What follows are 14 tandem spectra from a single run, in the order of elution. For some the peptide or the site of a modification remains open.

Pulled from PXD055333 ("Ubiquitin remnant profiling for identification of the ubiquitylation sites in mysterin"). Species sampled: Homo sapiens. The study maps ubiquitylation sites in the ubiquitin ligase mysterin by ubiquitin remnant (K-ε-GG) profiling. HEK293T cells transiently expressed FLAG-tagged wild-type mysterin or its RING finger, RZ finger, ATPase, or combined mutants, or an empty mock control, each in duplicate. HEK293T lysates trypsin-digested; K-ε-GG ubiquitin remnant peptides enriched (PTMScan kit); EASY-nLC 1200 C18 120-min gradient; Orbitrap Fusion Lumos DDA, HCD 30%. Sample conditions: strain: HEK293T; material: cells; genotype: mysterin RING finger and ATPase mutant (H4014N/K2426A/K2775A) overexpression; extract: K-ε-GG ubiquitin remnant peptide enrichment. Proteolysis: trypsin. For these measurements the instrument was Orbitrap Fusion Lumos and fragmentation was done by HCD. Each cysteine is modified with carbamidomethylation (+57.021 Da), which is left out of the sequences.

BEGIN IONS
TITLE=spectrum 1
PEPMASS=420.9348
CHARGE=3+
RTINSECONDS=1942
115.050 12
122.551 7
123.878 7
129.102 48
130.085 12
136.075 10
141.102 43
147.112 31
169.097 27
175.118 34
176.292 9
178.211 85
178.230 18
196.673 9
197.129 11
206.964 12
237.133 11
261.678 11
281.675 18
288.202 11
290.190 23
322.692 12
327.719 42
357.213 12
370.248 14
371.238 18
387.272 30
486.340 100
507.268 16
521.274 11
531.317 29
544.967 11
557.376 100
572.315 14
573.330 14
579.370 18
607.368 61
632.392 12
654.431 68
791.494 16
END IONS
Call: KK[+114.0429]VHPAVVIR - 0.80; alternatively K[+114.0429]KVHPAVVIR - 0.20
Too few site-determining ions to place the modification firmly.
Measured neutral mass: 1259.783 Da
Marked peaks (best match): 141.10 int PA-CO | 169.10 int PA | 175.12 y1 | 237.13 int VH | 288.20 y2 | 327.72 y6++ | 370.25 y3-NH3 | 371.24 b2 | 387.27 y3 | 486.34 y4 | 557.38 y5 | 579.37 a4 | 607.37 b4 | 654.43 y6 | 791.49 y7

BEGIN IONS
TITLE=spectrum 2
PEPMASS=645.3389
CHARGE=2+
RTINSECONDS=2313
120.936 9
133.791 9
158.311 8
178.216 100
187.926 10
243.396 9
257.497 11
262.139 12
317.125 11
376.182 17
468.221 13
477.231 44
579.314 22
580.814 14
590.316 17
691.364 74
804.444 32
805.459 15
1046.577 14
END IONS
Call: ENK[+114.0429]ITITNDK - 0.99
Precursor error: +0.7 ppm; Intensity explained: 54%; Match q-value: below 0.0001; Measured neutral mass: 1288.663 Da
Marked peaks: 262.14 y2 | 376.18 y3 | 468.22 b3-H2O | 477.23 y4 | 580.81 y9++ | 590.32 y5 | 691.36 y6 | 804.44 y7 | 1046.58 y8

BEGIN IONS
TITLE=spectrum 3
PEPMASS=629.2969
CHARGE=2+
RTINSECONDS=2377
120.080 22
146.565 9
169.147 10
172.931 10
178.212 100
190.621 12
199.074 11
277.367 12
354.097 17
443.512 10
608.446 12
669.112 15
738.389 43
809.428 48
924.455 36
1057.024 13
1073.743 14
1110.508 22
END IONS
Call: FGEDAGYTK[+114.0429]R - 0.90
Precursor error: +0.5 ppm; Intensity explained: 41%; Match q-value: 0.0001; Measured neutral mass: 1256.579 Da
Marked peaks: 120.08 Imm-F | 738.39 y5 | 809.43 y6 | 924.46 y7 | 1110.51 y9

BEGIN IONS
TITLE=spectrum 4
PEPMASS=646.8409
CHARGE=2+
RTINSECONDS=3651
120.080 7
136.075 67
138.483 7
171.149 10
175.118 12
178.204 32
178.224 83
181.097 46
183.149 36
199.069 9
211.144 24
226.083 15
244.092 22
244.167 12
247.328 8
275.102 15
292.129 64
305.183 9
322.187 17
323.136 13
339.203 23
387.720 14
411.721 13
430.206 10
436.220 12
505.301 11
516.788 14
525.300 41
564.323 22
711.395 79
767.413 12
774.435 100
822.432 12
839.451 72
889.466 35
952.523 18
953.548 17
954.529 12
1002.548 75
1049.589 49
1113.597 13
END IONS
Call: ENPLQFK[+114.0429]FR - 0.99
Precursor error: -0.1 ppm; Intensity explained: 38%; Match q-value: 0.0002; Measured neutral mass: 1291.667 Da
Marked peaks: 120.08 Imm-F | 175.12 y1 | 226.08 b2-H2O | 244.09 b2 | 322.19 y2 | 323.14 b3-H2O | 339.20 int PLQ | 411.72 y5-NH3++ | 436.22 b4-H2O | 516.79 y7-NH3++ | 525.30 y7++ | 564.32 y3 | 711.40 y4 | 822.43 y5-NH3 | 839.45 y5 | 952.52 y6 | 1049.59 y7

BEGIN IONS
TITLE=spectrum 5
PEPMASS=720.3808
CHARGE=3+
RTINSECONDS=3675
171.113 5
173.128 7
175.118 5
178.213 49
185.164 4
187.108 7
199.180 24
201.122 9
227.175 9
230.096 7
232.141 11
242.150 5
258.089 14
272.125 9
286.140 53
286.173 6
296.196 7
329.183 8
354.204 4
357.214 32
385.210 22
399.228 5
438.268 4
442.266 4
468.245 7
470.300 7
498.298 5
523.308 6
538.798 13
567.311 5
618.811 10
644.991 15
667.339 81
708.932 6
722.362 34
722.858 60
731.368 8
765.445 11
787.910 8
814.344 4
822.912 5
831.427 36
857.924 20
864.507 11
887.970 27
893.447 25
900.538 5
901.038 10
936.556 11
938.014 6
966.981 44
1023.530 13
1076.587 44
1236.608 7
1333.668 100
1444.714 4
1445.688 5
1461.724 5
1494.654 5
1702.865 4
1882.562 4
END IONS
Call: LGDVISIQPCPDVK[+114.0429]YGKR - 0.80; alternatively LGDVISIQPCPDVKYGK[+114.0429]R - 0.20
Too few site-determining ions to place the modification firmly.
Measured neutral mass: 2158.121 Da
Marked peaks (best match): 171.11 b2 | 173.13 int IS-CO | 175.12 y1 | 201.12 int IS | 230.10 int PC-CO | 242.15 int IQ | 258.09 int PC | 272.13 int GDV | 286.14 b3 | 329.18 int SIQ | 357.21 a4 | 385.21 b4 | 442.27 int ISIQ | 470.30 a5 | 498.30 b5 | 538.80 y8++ | 567.31 b6-H2O | 618.81 y9++ | 667.34 y10++ | 722.36 y11-H2O++ | 722.86 y11-NH3++ | 731.37 y11++ | 765.45 y5 | 787.91 y12++ | 822.91 y13-NH3++ | 831.43 y13++ | 864.51 y6 | 887.97 y14++ | 1023.53 y17++ | 1076.59 y8 | 1236.61 y9 | 1333.67 y10 | 1444.71 y11-NH3 | 1461.72 y11

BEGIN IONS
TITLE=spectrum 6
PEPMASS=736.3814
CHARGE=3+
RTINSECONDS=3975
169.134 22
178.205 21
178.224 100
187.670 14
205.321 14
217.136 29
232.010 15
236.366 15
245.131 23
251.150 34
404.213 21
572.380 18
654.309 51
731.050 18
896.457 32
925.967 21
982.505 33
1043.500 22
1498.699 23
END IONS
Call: LMITHIVNQNFK[+114.0429]SYAGEK - 0.90
Precursor error: +0.9 ppm; Intensity explained: 38%; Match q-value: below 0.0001; Measured neutral mass: 2206.122 Da
Marked peaks: 217.14 a2 | 245.13 b2 | 404.21 y4 | 654.31 y6 | 896.46 y7 | 1043.50 y8 | 1498.70 y12

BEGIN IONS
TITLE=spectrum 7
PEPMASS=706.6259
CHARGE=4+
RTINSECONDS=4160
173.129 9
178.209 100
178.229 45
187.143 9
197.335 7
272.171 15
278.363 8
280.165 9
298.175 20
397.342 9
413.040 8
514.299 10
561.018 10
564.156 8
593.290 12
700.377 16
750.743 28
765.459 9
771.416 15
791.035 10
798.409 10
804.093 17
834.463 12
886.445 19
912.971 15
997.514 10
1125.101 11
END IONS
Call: LTTVCPTVKPQTQGLAK[+114.0429]DAWEIPR - 0.70; alternatively LTTVCPTVK[+114.0429]PQTQGLAKDAWEIPR - 0.20
Too few site-determining ions to place the modification firmly.
Measured neutral mass: 2822.474 Da
Marked peaks (best match): 187.14 a2 | 272.17 y2 | 298.18 b3-H2O | 514.30 y4 | 700.38 y5 | 771.42 y6 | 886.45 y7 | 1125.10 y19++

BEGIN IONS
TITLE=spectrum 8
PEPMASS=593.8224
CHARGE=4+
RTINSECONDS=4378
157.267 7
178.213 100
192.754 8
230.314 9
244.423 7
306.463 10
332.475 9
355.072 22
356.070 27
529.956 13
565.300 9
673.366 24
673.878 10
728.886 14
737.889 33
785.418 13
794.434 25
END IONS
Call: QK[+114.0429]VDSLLENLEKIEKEQSK - 0.60; alternatively something unlisted - 0.40
Measured neutral mass: 2371.260 Da
Marked peaks: 529.96 y13+++ | 673.37 y11++ | 728.89 y12-H2O++ | 737.89 y12++ | 785.42 b6 | 794.43 y13++

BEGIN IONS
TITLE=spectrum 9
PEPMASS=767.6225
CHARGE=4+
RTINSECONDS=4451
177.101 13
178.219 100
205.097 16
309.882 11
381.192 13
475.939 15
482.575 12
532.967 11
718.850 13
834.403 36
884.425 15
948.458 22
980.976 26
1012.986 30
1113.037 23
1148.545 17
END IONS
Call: GFGFVTYATVEEVDAAM[+15.9949]NARPHK[+114.0429]VDGR - 0.60; alternatively something unlisted - 0.40
Measured neutral mass: 3066.461 Da
Marked peaks: 177.10 a2 | 205.10 b2 | 834.40 y14++ | 948.46 y16++ | 980.98 y17-CH4SO++ | 1012.99 y17++ | 1113.04 y19++

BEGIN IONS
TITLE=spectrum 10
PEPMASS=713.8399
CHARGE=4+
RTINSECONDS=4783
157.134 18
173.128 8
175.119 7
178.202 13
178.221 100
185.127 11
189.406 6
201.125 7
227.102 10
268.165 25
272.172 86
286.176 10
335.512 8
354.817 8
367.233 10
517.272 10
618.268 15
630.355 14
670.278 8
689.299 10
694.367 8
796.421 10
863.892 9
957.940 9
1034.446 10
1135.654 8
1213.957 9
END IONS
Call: ALTVPELTQQVFDAK[+114.0429]NM[+15.9949]M[+15.9949]AACDPR - 0.90
Precursor error: +0.1 ppm; Intensity explained: 50%; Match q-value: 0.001; Measured neutral mass: 2851.330 Da
Marked peaks: 157.13 a2 | 173.13 int TV-CO | 175.12 y1 | 185.13 b2 | 201.13 int TV | 227.10 int PE | 268.17 b3-H2O | 272.17 y2 | 286.18 b3 | 367.23 b4-H2O | 618.27 y5 | 670.28 y10++ | 689.30 y6

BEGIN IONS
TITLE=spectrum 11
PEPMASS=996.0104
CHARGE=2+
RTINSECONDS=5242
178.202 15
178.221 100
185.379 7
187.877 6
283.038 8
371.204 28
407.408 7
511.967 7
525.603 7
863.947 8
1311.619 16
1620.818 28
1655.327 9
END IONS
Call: AGK[+114.0429]PVICATQMLESMIK - 0.60; alternatively something unlisted - 0.40
Measured neutral mass: 1990.006 Da
Marked peaks: 371.20 b3 | 1311.62 y11 | 1620.82 y14

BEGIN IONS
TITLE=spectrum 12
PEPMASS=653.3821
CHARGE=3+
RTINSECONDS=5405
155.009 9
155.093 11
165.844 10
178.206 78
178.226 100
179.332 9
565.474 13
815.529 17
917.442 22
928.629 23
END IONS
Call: IPVDTYNNILTVLK[+114.0429]LK - 0.55; alternatively IPVDTYNNILTVLKLK[+114.0429] - 0.05; alternatively something unlisted - 0.40
Too few site-determining ions to place the modification firmly.
Measured neutral mass: 1957.124 Da
Marked peaks (best match): 815.53 y6 | 917.44 b8 | 928.63 y7

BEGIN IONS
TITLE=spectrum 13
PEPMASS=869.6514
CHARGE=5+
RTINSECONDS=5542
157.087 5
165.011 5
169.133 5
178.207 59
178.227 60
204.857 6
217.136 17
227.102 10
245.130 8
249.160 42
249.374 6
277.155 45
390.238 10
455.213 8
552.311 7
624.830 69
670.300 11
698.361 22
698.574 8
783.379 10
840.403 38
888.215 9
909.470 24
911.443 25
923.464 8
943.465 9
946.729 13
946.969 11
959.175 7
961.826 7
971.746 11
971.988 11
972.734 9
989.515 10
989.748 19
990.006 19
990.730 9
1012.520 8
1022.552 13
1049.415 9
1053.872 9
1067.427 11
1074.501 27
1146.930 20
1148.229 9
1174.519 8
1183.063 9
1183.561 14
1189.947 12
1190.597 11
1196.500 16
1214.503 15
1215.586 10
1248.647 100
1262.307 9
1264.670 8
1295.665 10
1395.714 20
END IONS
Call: YLIATSEQPIAALHRDEWLRPEDLPIK[+114.0429]YAGLSTCFR - 0.90
Precursor error: +1.0 ppm; Intensity explained: 25%; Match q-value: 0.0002; Measured neutral mass: 4343.221 Da
Marked peaks: 249.16 a2 | 277.16 b2 | 390.24 b3 | 455.21 int PEDL | 670.30 y5 | 783.38 y6 | 840.40 y7 | 911.44 y8 | 1074.50 y9 | 1146.93 y28+++ | 1295.67 b22++

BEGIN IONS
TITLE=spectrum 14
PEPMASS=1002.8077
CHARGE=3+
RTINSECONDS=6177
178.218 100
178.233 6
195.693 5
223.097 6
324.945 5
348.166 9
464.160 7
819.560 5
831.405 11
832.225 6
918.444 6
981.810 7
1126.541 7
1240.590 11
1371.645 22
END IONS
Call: [-17.0265]-QVHPDTGISSK[+114.0429]AM[+15.9949]GIMNSFVNDIFER - 0.60; alternatively something unlisted - 0.40
Measured neutral mass: 3005.401 Da
Marked peaks: 348.17 b3 | 831.41 b8 | 918.44 b9 | 1126.54 y9 | 1240.59 y10 | 1371.65 y11